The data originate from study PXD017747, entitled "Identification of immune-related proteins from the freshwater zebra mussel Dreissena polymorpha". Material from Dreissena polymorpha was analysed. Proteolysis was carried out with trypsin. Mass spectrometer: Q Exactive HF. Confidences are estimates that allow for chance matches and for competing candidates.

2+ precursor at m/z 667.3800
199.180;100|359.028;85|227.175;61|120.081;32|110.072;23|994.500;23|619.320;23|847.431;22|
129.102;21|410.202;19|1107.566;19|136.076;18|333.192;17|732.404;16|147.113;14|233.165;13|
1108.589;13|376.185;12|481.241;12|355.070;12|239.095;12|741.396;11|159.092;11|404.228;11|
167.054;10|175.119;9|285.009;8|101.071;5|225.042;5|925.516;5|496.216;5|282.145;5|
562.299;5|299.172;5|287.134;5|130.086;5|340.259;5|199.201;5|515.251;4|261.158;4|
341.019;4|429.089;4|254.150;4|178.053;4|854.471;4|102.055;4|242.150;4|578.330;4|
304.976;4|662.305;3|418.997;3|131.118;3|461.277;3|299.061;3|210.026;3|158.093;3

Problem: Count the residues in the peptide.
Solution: A total of 12 residues.

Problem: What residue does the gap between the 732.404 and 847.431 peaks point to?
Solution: Gap: 115.027 | Match: aspartate (D) | Residue mass: 115.027

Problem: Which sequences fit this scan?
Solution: LILFDIGSAAWK (prob. 0.99)

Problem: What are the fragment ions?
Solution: [(199.180, "a_2"), (227.175, "b_2"), (120.081, "immonium F"), (994.500, "y_9"), (619.320, "y_6"), (847.431, "y_8"), (129.102, "y_1-H2O"), (333.192, "y_2"), (732.404, "y_7"), (147.113, "y_1"), (233.165, "LF-CO internal"), (376.185, "LFD internal"), (159.092, "immonium W"), (404.228, "y_3"), (562.299, "y_5"), (287.134, "GSAA internal"), (130.086, "y_1-NH3"), (340.259, "b_3"), (261.158, "LF internal")]

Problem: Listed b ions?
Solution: b2 and b3.

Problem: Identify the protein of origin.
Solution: Glycogen [starch] synthase (DPMN_010027, A0A9D4N0R5), residues 74 to 85.